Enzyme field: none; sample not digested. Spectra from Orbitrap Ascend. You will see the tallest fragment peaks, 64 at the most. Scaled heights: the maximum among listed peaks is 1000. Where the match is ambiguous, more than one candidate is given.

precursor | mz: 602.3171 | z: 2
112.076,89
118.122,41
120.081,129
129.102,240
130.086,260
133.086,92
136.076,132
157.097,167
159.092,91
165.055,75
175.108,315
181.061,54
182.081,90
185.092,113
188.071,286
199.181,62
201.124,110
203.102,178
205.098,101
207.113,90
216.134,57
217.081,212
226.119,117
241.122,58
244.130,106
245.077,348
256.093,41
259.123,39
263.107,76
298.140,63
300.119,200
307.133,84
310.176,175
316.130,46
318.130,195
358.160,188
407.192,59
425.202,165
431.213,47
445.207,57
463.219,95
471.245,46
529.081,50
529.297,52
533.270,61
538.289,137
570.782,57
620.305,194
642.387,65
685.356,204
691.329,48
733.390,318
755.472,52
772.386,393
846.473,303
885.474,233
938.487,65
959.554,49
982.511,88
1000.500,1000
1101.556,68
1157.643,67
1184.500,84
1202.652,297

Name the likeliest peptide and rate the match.
DEILLSKAEW
Certainty: 99%

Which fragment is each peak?
y_1 (205.098), y_4 (533.270), y_5 (620.305), y_6 (733.390), y_7 (846.473), y_8 (959.554), b_2 (245.077), b_3 (358.160), b_4 (471.245), y_2-H2O (316.130), b_9-NH3 (982.511), a_2 (217.081), imm(W) (159.092)
Probably co-isolated: TTDLSFLDKY [z=2] - y_1 (182.081), b_2 (203.102), y_2 (310.176), b_3 (318.130), y_3 (425.202), b_4 (431.213), y_4 (538.289), y_5 (685.356), y_6 (772.386), y_7 (885.474), y_8 (1000.500)